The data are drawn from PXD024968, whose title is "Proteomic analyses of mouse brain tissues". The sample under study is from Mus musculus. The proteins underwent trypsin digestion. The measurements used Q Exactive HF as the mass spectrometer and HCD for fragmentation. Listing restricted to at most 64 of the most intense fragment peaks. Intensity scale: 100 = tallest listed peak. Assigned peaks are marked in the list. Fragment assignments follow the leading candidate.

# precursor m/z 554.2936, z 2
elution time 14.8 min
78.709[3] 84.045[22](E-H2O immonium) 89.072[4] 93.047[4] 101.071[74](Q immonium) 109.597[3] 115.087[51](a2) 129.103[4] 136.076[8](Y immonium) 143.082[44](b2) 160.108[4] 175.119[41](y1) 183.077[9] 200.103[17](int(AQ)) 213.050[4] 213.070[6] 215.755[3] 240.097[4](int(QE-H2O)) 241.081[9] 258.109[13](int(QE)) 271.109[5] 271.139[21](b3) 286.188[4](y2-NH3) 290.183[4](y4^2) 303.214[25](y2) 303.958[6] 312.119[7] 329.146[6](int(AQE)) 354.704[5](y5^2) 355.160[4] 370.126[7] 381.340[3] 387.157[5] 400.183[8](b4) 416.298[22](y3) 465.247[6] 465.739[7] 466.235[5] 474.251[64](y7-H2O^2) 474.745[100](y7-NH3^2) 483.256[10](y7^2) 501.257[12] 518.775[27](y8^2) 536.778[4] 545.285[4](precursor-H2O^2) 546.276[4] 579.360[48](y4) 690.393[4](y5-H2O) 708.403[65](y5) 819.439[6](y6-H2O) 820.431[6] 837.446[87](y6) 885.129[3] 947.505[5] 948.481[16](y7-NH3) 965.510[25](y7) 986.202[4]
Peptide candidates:
- AAQEEYIKR 0.99
Calculated mass: 1106.5720 Da
Explained intensity: 85%
Backbone bonds with an ion: 8 of 8
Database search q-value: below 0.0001
Precursor neutral mass: 1106.573 Da
Order not shown by the fragments: none